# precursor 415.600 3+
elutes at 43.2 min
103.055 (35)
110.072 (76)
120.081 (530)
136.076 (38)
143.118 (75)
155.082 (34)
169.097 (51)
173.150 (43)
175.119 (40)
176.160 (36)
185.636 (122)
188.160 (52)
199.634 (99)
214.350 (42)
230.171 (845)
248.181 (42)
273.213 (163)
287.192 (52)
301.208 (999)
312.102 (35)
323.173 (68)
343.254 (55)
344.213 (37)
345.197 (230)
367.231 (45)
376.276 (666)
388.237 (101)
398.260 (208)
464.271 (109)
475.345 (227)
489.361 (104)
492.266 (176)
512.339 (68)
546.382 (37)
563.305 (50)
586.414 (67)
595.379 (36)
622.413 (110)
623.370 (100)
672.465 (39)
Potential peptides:
1. (+229.16)-APPQFVK(+229.16) (near certain)
Modifications: a TMT 6/10/11-plex tag on the N-terminus and a TMT 6/10/11-plex tag on K7; Cleavages seen: 5 of 6; Protein match: Titin (Ttn, A2ASS6); Position in protein: 8378-8384; Organism: Mus musculus; Order taken from the database: P3-Q4
Assignments: 376.276: y1 | 475.345: y2 | 622.413: y3 | 301.208: b1 | 398.260: b2 | 623.370: b4 | 367.231: y4-17^2 | 273.213: a1 | 595.379: a4 | 323.173: PPQ internal | 120.081: imm(F) | 230.171: cleaved tag

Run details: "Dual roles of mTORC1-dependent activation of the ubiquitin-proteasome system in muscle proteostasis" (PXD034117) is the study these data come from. The analysed material came from Mus musculus. Enzymatic digestion was performed using trypsin. Spectra were acquired on Q Exactive HF.